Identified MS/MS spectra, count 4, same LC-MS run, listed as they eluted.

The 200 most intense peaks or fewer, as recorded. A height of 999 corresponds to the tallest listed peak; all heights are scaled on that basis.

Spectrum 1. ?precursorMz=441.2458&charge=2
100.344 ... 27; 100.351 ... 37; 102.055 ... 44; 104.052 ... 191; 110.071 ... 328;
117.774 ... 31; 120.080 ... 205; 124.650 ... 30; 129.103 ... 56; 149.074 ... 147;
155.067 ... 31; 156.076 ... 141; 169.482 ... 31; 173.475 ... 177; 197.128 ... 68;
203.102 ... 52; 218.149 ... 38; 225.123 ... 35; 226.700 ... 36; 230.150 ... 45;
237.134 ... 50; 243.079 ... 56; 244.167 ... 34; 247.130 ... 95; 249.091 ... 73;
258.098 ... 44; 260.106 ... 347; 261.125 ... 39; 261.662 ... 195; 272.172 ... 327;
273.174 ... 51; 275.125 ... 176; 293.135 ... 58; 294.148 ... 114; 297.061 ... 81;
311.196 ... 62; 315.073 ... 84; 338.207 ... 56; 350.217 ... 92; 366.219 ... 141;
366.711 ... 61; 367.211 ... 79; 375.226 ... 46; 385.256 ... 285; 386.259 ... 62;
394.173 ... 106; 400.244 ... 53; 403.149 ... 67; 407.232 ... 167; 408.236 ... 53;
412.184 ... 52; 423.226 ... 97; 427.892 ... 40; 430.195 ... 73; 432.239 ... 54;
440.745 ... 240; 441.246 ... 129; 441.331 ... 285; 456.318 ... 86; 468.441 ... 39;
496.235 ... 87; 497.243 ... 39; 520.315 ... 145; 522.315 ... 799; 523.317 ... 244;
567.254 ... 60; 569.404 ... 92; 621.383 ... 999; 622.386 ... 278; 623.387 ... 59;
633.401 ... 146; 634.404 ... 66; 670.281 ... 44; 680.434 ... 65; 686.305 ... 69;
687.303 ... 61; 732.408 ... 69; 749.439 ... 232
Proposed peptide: M(+15.99)TLLIM(+15.99)K (prob. 0.90)
Assignments: 104.052 (imm. M), 129.103 (y1-H2O), 230.150 (y2-CH4SO), 249.091 (b2), 294.148 (y2), 407.232 (y3), 408.236 (y3 13C), 432.239 (p-H2O²⁺), 441.246 (p²⁺), 456.318 (y4-CH4SO), 520.315 (y4), 569.404 (y5-CH4SO), 633.401 (y5), 634.404 (y5 13C)

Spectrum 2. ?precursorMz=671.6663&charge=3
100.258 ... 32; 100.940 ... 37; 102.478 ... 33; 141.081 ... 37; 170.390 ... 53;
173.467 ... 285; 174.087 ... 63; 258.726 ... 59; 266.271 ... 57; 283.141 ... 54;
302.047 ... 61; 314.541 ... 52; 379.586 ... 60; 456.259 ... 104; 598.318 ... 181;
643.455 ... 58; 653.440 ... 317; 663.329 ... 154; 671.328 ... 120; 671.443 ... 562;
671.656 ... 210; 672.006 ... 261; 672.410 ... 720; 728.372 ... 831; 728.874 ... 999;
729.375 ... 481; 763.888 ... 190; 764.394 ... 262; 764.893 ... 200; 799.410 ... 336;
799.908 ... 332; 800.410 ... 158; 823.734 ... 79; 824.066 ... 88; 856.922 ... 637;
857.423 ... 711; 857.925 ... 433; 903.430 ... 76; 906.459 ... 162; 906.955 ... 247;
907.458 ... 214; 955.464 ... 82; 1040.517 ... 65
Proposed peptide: NSVDAAPYPPYRPEPSPR (prob. 0.90)
Assignments: 174.087 (a2), 283.141 (b3-H2O), 456.259 (y4), 598.318 (y10²⁺), 728.372 (y12²⁺), 728.874 (y12²⁺ 13C), 729.375 (y12²⁺ 13C2), 763.888 (y13²⁺), 764.394 (y13²⁺ 13C), 764.893 (y13²⁺ 13C2), 799.410 (y14²⁺), 799.908 (y14²⁺ 13C), 800.410 (y14²⁺ 13C2), 856.922 (y15²⁺), 857.423 (y15²⁺ 13C), 857.925 (y15²⁺ 13C2), 906.459 (y16²⁺), 906.955 (y16²⁺ 13C), 907.458 (y16²⁺ 13C2)

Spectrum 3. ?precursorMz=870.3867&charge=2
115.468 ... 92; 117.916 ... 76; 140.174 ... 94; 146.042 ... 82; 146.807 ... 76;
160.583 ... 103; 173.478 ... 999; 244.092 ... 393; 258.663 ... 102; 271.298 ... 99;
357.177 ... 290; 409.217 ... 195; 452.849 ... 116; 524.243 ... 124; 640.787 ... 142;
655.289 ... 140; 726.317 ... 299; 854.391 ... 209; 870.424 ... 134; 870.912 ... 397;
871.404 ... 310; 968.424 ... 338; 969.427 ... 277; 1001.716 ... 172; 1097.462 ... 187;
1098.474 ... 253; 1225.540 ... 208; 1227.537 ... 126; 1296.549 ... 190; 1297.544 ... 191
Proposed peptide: NELSAQENQAMDAYR (prob. 0.99)
Assignments: 244.092 (b2), 357.177 (b3), 409.217 (y3), 524.243 (y4), 655.289 (y5), 726.317 (y6), 854.391 (y7), 968.424 (y8), 969.427 (y8 13C), 1097.462 (y9), 1098.474 (y9 13C), 1225.540 (y10), 1296.549 (y11), 1297.544 (y11 13C)

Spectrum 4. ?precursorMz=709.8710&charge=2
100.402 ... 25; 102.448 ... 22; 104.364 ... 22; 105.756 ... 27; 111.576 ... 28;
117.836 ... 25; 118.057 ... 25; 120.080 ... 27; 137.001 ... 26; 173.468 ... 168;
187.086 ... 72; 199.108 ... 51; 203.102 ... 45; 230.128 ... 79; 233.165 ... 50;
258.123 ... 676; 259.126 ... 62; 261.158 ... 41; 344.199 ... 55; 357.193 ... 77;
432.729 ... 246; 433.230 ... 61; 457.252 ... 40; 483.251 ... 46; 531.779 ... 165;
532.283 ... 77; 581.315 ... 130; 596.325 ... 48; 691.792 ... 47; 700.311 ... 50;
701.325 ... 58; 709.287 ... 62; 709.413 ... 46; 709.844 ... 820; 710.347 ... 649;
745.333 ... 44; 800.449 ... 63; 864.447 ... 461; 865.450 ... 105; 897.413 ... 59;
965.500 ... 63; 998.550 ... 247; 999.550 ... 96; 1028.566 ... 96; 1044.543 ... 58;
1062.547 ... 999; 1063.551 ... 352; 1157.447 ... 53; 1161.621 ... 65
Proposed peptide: AWVPTPTATVM(+15.99)TK (prob. 0.90)
Assignments: 199.108 (PT internal), 230.128 (a2), 258.123 (b2), 259.126 (b2 13C), 357.193 (b3), 432.729 (y8²⁺), 433.230 (y8²⁺ 13C), 483.251 (y9²⁺), 531.779 (y10²⁺), 532.283 (y10²⁺ 13C), 581.315 (y11²⁺), 800.449 (y8-CH4SO), 864.447 (y8), 865.450 (y8 13C), 965.500 (y9), 998.550 (y10-CH4SO), 999.550 (y10-CH4SO 13C), 1044.543 (y10-H2O), 1062.547 (y10), 1063.551 (y10 13C), 1161.621 (y11)

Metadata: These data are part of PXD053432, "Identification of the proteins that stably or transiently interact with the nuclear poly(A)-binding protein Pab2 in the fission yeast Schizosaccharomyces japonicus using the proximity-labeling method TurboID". The analysed material came from Schizosaccharomyces japonicus. Conditions of this sample: material: vegetative cells; genotype: Pab2-TurboID fusion; treatment: bait: Pab2-TurboID proximity labeling; extract: streptavidin enrichment of biotinylated proteins. The sample was digested using trypsin. Instrument: Orbitrap Fusion, HCD.